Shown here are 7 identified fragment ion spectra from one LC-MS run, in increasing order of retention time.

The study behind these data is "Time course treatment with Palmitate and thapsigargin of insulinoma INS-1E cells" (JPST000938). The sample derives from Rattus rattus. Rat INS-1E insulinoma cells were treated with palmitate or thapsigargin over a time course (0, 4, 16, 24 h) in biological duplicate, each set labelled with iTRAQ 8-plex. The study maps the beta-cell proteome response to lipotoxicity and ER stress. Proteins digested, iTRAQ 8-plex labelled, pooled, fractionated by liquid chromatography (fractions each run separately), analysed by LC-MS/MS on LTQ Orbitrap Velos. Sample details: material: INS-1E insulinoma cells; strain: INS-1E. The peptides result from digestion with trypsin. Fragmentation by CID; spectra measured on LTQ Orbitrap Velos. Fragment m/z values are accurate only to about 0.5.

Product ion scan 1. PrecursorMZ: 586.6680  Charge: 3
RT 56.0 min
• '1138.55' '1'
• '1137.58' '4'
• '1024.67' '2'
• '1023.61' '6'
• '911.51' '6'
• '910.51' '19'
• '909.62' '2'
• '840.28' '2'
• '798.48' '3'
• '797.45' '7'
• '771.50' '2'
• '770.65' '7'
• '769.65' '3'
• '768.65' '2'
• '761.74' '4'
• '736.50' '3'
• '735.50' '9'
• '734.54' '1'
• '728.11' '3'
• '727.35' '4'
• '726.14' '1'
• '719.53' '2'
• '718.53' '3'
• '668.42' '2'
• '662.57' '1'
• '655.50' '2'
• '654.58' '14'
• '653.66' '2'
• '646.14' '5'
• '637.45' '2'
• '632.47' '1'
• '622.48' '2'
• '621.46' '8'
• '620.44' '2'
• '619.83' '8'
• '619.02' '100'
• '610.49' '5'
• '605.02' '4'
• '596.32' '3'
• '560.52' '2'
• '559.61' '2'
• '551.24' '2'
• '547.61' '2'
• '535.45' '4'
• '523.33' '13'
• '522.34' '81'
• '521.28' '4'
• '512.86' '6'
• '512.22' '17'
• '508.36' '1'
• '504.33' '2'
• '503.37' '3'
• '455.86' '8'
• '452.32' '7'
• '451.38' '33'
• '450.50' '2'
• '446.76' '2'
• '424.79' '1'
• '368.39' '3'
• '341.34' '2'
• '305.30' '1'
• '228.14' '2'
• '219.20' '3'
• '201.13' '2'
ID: [iTRAQ8plex]-M[Oxidation]DTELLNVAK[iTRAQ8plex] (prob. 99%)
Fragment matches: y4++ 368.39, b5-H2O++ 446.76, y1+ 451.38, b1+ 452.32, b5++ 455.86, b6-H2O++ 503.37, b6++ 512.22, y2+ 522.34, y2+ isotope 523.33, b8++ 619.02, y3+ 621.46, y3+ isotope 622.48, b9++ 654.58, b3+ 668.42, y4-NH3+ 718.53, y4+ 735.50, y4+ isotope 736.50, b4+ 797.45, b4+ isotope 798.48, b5+ 910.51, b5+ isotope 911.51, b6+ 1023.61, b6+ isotope 1024.67, b7+ 1137.58, b7+ isotope 1138.55

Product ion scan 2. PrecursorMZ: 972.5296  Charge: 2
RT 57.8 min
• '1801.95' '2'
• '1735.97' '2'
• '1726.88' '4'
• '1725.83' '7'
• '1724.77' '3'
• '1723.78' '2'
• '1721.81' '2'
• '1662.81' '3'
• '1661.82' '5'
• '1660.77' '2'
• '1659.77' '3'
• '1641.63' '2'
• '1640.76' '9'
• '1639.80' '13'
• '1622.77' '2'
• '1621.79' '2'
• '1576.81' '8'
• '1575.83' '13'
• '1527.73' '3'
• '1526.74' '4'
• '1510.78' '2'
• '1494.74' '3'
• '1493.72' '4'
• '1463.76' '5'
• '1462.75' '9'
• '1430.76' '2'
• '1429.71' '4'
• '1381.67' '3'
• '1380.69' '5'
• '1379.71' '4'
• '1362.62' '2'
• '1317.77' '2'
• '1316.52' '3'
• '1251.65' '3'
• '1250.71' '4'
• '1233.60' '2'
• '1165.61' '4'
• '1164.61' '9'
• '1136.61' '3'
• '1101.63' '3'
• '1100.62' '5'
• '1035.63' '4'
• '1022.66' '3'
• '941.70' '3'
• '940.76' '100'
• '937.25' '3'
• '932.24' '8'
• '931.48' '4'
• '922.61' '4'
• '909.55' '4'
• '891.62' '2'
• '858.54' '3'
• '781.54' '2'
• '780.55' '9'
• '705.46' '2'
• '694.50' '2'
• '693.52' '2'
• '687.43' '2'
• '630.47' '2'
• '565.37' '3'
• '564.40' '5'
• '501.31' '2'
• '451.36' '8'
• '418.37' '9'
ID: [iTRAQ8plex]-IM[Oxidation]ENNLESELK[iTRAQ8plex] (prob. 99%)
Fragment matches: b1+ 418.37, y1+ 451.36, y2+ 564.40, b2+ 565.37, y3+ 693.52, b3+ 694.50, y4+ 780.55, y4+ isotope 781.54, y5+ 909.55, b5+ 922.61, y6+ 1022.66, b6+ 1035.63, b7+ 1164.61, b7+ isotope 1165.61, y8+ 1250.71, b8+ 1251.65, y9+ 1379.71, b9+ 1380.69, b9+ isotope 1381.67, b10+ 1493.72, b10+ isotope 1494.74, y10+ 1526.74, y10+ isotope 1527.73

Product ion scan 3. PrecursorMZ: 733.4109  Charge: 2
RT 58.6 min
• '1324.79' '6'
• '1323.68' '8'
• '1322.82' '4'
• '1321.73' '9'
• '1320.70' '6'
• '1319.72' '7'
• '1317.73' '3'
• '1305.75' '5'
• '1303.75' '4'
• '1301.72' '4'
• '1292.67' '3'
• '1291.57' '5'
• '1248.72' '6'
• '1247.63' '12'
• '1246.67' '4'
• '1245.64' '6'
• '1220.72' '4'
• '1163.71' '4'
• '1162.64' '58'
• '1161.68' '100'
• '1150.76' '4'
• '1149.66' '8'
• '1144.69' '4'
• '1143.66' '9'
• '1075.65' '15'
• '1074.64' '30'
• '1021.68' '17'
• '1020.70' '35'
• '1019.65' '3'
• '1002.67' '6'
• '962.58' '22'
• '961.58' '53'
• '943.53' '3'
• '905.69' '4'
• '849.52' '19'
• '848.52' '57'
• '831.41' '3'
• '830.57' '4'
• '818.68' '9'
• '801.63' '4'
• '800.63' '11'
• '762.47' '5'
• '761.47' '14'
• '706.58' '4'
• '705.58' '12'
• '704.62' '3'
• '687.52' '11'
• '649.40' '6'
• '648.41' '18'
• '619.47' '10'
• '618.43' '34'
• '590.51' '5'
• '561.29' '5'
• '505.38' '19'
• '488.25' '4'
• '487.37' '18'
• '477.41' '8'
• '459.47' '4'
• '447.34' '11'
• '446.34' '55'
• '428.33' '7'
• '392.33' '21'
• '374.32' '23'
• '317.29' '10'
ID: [iTRAQ8plex]-SILSISDEAAR (prob. 99%)
Fragment matches: y3+ 317.29, b1+ 392.33, y4-H2O+ 428.33, y4+ 446.34, y4+ isotope 447.34, a2+ 477.41, b2-H2O+ 487.37, b2-H2O+ isotope 488.25, b2+ 505.38, y5+ 561.29, a3+ 590.51, b3+ 618.43, b3+ isotope 619.47, y6+ 648.41, y6+ isotope 649.40, b4-H2O+ 687.52, b4+ 705.58, b4+ isotope 706.58, y7+ 761.47, y7+ isotope 762.47, b5-H2O+ 800.63, b5+ 818.68, y8-H2O+ 830.57, y8+ 848.52, y8+ isotope 849.52, b6+ 905.69, y9-H2O+ 943.53, y9+ 961.58, y9+ isotope 962.58, b7-H2O+ 1002.67, b7+ 1020.70, b7+ isotope 1021.68, y10+ 1074.64, y10+ isotope 1075.65, b8+ 1149.66, b8+ isotope 1150.76, b9+ 1220.72

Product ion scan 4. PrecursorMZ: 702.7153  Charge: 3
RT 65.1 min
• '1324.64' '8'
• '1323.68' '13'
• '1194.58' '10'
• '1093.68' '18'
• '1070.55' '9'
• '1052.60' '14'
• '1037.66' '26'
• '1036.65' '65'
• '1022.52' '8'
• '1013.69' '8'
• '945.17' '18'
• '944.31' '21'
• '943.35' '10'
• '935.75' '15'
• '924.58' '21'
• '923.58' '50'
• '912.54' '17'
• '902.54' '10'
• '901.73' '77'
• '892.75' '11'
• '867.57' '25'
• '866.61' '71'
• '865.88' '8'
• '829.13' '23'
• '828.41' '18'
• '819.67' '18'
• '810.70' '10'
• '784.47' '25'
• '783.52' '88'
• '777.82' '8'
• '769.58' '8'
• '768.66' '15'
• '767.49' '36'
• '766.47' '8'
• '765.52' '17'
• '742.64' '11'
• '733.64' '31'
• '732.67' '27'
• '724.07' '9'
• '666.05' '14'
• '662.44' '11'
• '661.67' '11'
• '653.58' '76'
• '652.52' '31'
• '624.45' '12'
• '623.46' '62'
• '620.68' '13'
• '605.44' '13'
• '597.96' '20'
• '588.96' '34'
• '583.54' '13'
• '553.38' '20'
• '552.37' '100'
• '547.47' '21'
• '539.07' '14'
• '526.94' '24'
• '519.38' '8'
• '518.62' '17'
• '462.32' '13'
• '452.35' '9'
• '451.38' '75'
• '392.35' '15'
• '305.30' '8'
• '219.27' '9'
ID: [iTRAQ8plex]-SFIDVGLGTEC[Carbamidomethyl]ATK[iTRAQ8plex] (prob. 99%)
Fragment matches: b1+ 392.35, y1+ 451.38, y1+ isotope 452.35, y7-H2O++ 526.94, b8++ 547.47, y2+ 552.37, y2+ isotope 553.38, y8-H2O++ 583.54, b9-H2O++ 588.96, b9++ 597.96, y3-H2O+ 605.44, y3+ 623.46, b3+ 652.52, b10-H2O++ 653.58, b10++ 662.44, b11-H2O++ 733.64, b11++ 742.64, y4-H2O+ 765.52, b4+ 767.49, b4+ isotope 768.66, b12++ 777.82, y4+ 783.52, b13-H2O++ 819.67, b13++ 828.41, b5+ 866.61, b5+ isotope 867.57, y5+ 912.54, b6+ 923.58, b6+ isotope 924.58, y6+ 1013.69, b7+ 1036.65, b7+ isotope 1037.66, y7-H2O+ 1052.60, y7+ 1070.55, b8+ 1093.68, b9+ 1194.58, b10+ 1323.68, b10+ isotope 1324.64

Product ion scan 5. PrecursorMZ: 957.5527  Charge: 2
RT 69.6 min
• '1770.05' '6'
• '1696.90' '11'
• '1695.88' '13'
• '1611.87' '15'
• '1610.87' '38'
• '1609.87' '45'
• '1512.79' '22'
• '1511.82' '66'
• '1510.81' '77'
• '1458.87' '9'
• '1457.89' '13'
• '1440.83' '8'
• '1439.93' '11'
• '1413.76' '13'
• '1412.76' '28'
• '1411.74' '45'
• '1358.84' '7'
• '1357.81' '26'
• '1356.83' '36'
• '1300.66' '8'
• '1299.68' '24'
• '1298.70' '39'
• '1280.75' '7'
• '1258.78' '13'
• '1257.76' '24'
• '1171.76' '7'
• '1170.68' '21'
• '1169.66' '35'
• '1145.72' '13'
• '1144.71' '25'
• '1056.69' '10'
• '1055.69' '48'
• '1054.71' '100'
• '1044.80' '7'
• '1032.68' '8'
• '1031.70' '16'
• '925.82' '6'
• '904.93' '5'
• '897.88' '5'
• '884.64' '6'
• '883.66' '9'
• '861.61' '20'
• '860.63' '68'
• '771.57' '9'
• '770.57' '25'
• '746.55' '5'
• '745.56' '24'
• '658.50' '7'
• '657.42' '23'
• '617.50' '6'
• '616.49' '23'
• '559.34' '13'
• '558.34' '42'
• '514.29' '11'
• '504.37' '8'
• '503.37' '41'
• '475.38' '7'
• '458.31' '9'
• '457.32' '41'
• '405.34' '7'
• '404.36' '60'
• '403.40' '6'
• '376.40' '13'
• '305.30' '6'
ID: [iTRAQ8plex]-VVLEDGNLLVTPGAGR (prob. 99%)
Fragment matches: a1+ 376.40, b1+ 404.36, b1+ isotope 405.34, y5+ 457.32, y5+ isotope 458.31, a2+ 475.38, b2+ 503.37, b2+ isotope 504.37, y6+ 558.34, y6+ isotope 559.34, b3+ 616.49, b3+ isotope 617.50, y7+ 657.42, y7+ isotope 658.50, b4+ 745.56, b4+ isotope 746.55, y8+ 770.57, y8+ isotope 771.57, b5+ 860.63, b5+ isotope 861.61, y9+ 883.66, y9+ isotope 884.64, b7+ 1031.70, b7+ isotope 1032.68, y11+ 1054.71, y11+ isotope 1055.69, b8+ 1144.71, b8+ isotope 1145.72, y12+ 1169.66, y12+ isotope 1170.68, b9+ 1257.76, b9+ isotope 1258.78, y13-H2O+ 1280.75, y13+ 1298.70, y13+ isotope 1299.68, b10+ 1356.83, b10+ isotope 1357.81, y14+ 1411.74, y14+ isotope 1412.76, b11-H2O+ 1439.93, b11+ 1457.89, b11+ isotope 1458.87, y15+ 1510.81, y15+ isotope 1511.82

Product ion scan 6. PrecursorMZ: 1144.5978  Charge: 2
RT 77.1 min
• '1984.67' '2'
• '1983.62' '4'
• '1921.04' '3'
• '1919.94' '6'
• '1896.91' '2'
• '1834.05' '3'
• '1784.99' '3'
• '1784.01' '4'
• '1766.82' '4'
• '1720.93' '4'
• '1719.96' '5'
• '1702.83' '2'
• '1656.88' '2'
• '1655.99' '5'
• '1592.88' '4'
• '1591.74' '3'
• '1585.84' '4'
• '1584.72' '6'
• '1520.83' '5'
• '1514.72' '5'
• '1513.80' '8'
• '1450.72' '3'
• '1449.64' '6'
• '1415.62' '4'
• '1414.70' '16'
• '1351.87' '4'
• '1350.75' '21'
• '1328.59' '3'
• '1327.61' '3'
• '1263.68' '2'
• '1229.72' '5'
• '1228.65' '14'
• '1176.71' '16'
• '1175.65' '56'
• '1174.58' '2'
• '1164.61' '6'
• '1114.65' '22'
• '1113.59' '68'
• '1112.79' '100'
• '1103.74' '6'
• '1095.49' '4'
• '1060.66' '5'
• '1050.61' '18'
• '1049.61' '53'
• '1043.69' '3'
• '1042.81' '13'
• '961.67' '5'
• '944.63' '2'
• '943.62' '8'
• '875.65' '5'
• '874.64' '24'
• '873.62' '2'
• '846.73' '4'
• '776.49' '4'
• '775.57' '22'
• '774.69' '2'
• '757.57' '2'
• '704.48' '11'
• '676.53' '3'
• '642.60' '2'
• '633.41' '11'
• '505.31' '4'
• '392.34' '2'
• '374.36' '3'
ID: [iTRAQ8plex]-SIQAAVSVDPFYEM[Oxidation]LAAR (prob. 99%)
Fragment matches: b1+ 392.34, b2+ 505.31, b3+ 633.41, a4+ 676.53, b4+ 704.48, b5+ 775.57, b5+ isotope 776.49, a6+ 846.73, b6+ 874.64, b6+ isotope 875.65, b7-H2O+ 943.62, b7+ 961.67, b8-H2O+ 1042.81, b8+ 1060.66, y9-H2O+ 1095.49, y9+ 1113.59, y9+ isotope 1114.65, b9+ 1175.65, b9+ isotope 1176.71, y10+ 1228.65, y10+ isotope 1229.72, y11+ 1327.61, y11+ isotope 1328.59, y12+ 1414.70, y12+ isotope 1415.62, y13+ 1513.80, y13+ isotope 1514.72, y14+ 1584.72, y14+ isotope 1585.84, y15+ 1655.99, y15+ isotope 1656.88, y16-NH3+ 1766.82, y16+ 1784.01, y16+ isotope 1784.99, y17+ 1896.91

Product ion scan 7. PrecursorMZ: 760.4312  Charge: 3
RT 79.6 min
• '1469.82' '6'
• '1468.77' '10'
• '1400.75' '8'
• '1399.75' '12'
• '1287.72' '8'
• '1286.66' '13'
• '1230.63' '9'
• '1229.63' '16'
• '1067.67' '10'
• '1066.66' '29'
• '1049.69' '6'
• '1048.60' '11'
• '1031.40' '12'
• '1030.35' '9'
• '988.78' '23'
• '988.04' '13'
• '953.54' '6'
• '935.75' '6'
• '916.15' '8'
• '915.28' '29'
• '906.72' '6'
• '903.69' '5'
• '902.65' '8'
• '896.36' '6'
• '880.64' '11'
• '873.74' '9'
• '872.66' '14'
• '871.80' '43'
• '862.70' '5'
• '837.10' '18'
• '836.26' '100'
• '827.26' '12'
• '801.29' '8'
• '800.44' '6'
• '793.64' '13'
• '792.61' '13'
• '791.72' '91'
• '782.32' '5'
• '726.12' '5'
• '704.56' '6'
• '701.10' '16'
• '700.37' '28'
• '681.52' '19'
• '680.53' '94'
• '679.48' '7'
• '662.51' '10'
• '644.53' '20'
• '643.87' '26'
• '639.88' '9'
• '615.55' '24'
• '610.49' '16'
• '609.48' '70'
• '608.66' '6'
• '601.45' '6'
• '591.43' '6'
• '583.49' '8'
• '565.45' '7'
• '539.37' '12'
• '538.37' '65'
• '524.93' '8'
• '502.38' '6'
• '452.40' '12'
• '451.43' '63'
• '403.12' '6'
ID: [iTRAQ8plex]-FLDEGSLYGLSIAASK[iTRAQ8plex] (prob. 99%)
Fragment matches: y1+ 451.43, y2+ 538.37, y2+ isotope 539.37, b2+ 565.45, y3-H2O+ 591.43, y3+ 609.48, y3+ isotope 610.49, b8++ 615.55, b9++ 643.87, b3-H2O+ or y4-H2O+ 662.51, y4+ or b3+ 680.53, b10++ 700.37, b12-H2O++ or y13-H2O++ 791.72, y5+ 793.64, b13-H2O++ 827.26, b13++ 836.26, b14++ 871.80, y6+ 880.64, b15++ 915.28, b6+ 953.54, b7-H2O+ 1048.60, b7-H2O+ isotope 1049.69, b7+ 1066.66, b7+ isotope 1067.67, b8+ 1229.63, b8+ isotope 1230.63, b9+ 1286.66, b9+ isotope 1287.72, b10+ 1399.75, b10+ isotope 1400.75